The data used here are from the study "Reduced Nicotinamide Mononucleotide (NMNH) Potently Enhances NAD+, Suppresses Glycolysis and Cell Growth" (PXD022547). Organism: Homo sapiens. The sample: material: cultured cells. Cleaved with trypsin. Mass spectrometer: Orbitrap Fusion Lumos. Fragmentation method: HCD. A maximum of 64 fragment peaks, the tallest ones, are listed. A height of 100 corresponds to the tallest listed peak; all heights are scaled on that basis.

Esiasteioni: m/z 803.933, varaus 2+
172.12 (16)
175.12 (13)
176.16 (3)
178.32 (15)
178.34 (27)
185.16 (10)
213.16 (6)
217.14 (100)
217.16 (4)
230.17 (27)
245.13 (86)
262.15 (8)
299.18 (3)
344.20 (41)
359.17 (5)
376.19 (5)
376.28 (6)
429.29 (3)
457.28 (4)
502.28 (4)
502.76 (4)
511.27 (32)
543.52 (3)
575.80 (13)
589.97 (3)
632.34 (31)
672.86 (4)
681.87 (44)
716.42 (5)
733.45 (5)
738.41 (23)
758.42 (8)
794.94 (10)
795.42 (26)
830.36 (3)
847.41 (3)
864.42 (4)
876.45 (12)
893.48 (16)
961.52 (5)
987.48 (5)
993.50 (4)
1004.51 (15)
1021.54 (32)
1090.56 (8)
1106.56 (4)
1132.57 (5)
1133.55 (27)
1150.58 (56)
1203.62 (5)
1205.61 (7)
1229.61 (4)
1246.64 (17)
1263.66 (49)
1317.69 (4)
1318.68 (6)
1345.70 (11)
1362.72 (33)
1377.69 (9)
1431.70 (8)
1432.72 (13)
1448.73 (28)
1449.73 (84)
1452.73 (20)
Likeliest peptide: MLVIEQC[Carbamidomethyl]K[TMT6plex]NSR
Match confidence: very high, 99%
Alternatives: none
PTMs: carbamidomethylation on C7 and a TMT 6/10/11-plex tag on K8 | Elemental formula: C64[13C]4H120N19[15N]O20S2 | Calculated monoisotopic mass: 1605.8534 Da | Backbone bonds with an ion: 10 of 10
Assigned peaks: y1 175.12, int(LV-CO) 185.16, int(LV) 213.16, a2 217.14, intact tag 230.17, b2 245.13, y2 262.15, b3 344.20, y3-NH3 359.17, y3 376.19, a4 429.29, b4 457.28, y6-NH3(2+) 502.76, y6(2+) 511.27, y7(2+) 575.80, y8(2+) 632.34, y9-H2O(2+) 672.86, y9(2+) 681.87, y4-NH3 716.42, y4 733.45, y10(2+) 738.41, precursor-H2O(2+) 794.94, precursor-NH3(2+) 795.42, y5-NH3 876.45, y5 893.48, y6-NH3 1004.51, y6 1021.54, y7-H2O 1132.57, y7-NH3 1133.55, y7 1150.58, y8-NH3 1246.64, y8 1263.66, b9 1345.70, y9 1362.72